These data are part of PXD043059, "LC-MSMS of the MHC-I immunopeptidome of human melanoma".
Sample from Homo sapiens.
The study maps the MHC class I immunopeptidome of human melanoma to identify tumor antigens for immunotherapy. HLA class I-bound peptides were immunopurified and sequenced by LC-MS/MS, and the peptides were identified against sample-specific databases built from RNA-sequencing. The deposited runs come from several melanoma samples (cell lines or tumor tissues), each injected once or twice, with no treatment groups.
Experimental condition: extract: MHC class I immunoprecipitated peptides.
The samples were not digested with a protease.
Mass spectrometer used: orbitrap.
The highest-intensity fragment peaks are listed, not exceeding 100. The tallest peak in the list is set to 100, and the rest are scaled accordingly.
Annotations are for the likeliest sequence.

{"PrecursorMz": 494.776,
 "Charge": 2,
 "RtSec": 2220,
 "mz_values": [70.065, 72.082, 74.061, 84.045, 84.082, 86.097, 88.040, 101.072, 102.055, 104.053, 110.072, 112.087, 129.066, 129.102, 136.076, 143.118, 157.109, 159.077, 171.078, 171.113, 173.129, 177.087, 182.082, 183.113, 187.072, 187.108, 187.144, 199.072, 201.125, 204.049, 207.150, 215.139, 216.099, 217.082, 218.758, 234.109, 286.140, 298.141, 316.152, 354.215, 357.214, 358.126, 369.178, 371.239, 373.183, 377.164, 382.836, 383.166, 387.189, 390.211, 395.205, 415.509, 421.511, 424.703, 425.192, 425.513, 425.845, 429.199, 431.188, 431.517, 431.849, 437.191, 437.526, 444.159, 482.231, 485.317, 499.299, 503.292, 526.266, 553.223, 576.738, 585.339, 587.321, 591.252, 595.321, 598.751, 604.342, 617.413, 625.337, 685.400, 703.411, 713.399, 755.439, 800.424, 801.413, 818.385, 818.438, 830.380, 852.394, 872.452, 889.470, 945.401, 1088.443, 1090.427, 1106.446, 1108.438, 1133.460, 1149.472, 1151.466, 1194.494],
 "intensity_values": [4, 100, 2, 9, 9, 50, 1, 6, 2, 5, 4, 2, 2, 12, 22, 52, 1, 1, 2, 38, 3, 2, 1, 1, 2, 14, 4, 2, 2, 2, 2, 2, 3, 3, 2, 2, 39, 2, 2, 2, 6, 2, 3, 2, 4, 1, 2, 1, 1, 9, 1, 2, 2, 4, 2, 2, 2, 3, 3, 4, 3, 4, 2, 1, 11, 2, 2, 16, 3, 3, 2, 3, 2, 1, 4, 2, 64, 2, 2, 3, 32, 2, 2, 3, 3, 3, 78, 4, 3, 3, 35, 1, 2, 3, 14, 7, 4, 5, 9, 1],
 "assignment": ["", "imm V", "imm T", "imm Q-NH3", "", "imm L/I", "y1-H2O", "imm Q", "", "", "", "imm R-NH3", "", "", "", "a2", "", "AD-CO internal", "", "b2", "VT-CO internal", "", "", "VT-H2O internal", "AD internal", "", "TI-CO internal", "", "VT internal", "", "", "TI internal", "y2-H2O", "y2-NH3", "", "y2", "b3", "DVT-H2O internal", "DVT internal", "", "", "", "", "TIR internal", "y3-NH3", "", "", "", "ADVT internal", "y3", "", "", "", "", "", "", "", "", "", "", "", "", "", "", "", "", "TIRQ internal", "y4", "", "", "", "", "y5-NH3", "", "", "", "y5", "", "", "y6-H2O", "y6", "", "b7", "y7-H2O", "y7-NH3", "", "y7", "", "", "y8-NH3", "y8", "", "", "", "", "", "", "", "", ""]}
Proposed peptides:
* VADVTIRQS (99%)
PTMs: none; Intensity explained: 71%; Taxon: Homo sapiens; Precursor neutral mass: 987.537 Da